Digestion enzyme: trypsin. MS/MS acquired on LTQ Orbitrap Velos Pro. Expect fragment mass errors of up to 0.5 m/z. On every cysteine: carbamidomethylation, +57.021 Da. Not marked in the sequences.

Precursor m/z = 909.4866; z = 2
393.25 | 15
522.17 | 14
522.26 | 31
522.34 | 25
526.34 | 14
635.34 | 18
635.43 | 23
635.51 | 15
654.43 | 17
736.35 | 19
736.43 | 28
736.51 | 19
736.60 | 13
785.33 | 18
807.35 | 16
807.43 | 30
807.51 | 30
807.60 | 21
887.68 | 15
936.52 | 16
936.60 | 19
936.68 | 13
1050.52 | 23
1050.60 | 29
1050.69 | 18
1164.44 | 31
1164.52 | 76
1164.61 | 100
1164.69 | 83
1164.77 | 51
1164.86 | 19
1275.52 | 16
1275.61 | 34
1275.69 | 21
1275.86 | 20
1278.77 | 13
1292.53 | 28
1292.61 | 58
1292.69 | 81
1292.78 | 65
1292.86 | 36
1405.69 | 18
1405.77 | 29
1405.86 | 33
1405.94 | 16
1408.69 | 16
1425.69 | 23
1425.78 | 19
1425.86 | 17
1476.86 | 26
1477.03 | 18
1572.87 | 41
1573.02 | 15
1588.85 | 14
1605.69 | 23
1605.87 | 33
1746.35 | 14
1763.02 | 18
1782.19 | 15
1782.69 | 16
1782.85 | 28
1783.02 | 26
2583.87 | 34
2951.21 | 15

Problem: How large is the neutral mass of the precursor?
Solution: Multiplying (m/z − 1.00728) by 2 gives a neutral mass of 1816.959 Da.

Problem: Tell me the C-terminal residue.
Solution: K, lysine.

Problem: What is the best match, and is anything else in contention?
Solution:
#1 VLEALQNNEATLEFVK (prob. 99%)

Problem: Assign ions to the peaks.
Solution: 1164.61: y10, 1292.69: y11, 1572.87: b14, 1275.61: y11-NH3, 1405.86: y12, 1605.87: y14, 522.26: y4, 807.51: y7, 1050.60: y9, 736.43: y6, 1476.86: y13, 635.43: y5, 1425.69: b13, 936.60: y8, 654.43: b6, 1408.69: b13-NH3, 393.25: y3, 1588.85: y14-NH3, 526.34: b5, 1278.77: b12-H2O

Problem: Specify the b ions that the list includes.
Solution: b5, b6, b13 and b14.

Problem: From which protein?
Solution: Small ribosomal subunit protein uS4 (rpsD, Q6MTW7, Mycoplasma mycoides), residues 155 to 170.

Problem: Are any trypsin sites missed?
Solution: No missed sites.